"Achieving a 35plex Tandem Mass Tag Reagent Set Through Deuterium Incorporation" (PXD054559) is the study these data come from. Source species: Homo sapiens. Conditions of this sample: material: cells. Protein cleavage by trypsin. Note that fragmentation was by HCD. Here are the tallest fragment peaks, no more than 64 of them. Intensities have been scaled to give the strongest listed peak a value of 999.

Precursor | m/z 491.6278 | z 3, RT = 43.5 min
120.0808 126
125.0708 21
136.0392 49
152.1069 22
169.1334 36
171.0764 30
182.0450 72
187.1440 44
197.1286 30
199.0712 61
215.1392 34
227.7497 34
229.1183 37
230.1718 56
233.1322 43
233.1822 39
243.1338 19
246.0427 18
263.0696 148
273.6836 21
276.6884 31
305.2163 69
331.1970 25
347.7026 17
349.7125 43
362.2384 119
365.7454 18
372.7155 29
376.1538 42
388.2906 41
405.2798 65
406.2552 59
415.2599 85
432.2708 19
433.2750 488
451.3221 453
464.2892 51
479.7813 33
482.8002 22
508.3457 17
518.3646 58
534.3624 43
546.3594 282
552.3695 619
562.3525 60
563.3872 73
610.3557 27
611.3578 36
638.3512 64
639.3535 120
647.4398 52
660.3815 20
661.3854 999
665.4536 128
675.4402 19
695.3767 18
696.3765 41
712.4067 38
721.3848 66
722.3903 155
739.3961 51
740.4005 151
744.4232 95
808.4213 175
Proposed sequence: (+304.21)-GALDM(+15.99)LTK(+304.21) [99%]
Calculated monoisotopic mass: 1471.8565 Da
Error: +3.4 ppm
Matched intensity: 68%
Bonds covered: 7 of 7
Protein's organism: Homo sapiens
Observed mass: 1471.862 Da
Fragment annotation: y1 = 451.3221 | y2 = 552.3695 | y2^2+ = 276.6884 | y3 = 665.4536 | b1 = 362.2384 | b2 = 433.2750 | b3 = 546.3594 | b4 = 661.3854 | b5 = 808.4213 | y2-18 = 534.3624 | y3-18 = 647.4398 | b2-18 = 415.2599 | b5-64 = 744.4232 | a2 = 405.2798 | a3 = 518.3646 | int LT-28 = 187.1440 | int LT-18 = 197.1286 | int LT = 215.1392 | int LD = 229.1183 | int DM(+15.99) = 263.0696 | int LDM(+15.99) = 376.1538 | cleaved tag = 305.2163